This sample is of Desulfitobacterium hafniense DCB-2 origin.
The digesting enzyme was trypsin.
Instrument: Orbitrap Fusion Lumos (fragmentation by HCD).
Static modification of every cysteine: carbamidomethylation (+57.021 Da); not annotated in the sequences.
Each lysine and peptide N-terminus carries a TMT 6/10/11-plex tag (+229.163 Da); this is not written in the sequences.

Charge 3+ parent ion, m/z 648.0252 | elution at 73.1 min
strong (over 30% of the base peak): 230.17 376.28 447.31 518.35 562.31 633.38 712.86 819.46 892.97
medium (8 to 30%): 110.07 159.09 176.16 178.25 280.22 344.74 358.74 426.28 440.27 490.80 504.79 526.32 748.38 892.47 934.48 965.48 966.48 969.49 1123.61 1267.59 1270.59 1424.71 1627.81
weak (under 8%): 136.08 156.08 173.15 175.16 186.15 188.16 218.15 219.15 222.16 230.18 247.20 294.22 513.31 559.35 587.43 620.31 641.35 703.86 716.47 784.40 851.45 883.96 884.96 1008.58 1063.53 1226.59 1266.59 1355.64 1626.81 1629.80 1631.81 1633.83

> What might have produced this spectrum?
KEYEDWDAAK 99%

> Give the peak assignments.
b5++ at 562.31; cleaved tag at 230.17; y3+ at 518.35; b7++ at 712.86; y1+ at 376.28; y4+ at 633.38; y2+ at 447.31; y5+ at 819.46; b2++ at 358.74; b4++ at 504.79; b5+ at 1123.61; Imm-W at 159.09; b3++ at 440.27; y6+ at 934.48; b8++ at 748.38; b7+ at 1424.71; y7+ at 1063.53; b1+ at 587.43; Imm-Y at 136.08; b2+ at 716.47; b1++ at 294.22; y8+ at 1226.59; b4+ at 1008.58; b7-H2O++ at 703.86; y9+ at 1355.64

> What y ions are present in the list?
y1, y2, y3, y4, y5, y6, y7, y8 and y9.

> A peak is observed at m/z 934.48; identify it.
m/z 934.48 is assigned as y6+, that is, the last 6 residues (DWDAAK), charge 1+.

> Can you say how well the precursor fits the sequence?
The computed m/z is 648.0224; the error is therefore +4.4 ppm.

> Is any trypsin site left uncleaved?
Total missed: 1 (after K1).